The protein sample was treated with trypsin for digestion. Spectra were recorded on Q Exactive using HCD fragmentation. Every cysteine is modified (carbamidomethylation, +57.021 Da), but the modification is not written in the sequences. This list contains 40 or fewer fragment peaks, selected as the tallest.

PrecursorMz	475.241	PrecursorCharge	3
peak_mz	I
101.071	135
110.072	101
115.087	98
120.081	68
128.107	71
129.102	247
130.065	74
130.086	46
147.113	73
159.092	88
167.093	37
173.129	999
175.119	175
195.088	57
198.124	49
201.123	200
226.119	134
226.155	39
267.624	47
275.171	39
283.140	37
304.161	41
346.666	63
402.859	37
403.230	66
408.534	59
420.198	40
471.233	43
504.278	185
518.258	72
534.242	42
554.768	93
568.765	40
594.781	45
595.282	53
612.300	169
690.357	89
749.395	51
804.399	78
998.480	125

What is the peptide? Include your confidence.
TVPQGHNWTVER (near certain)

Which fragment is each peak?
175.119 [y1] | 304.161 [y2] | 403.230 [y3] | 504.278 [y4] | 690.357 [y5] | 804.399 [y6] | 471.233 [y7^2] | 998.480 [y8] | 612.300 [y10^2] | 408.534 [y10^3] | 201.123 [b2] | 554.768 [y9-H2O^2] | 173.129 [a2] | 167.093 [internal GH-CO] | 195.088 [internal GH] | 198.124 [internal PQ-CO] | 226.119 [internal PQ] | 283.140 [internal PQG] | 420.198 [internal PQGH] | 534.242 [internal PQGHN] | 101.071 [imm Q] | 110.072 [imm H] | 159.092 [imm W]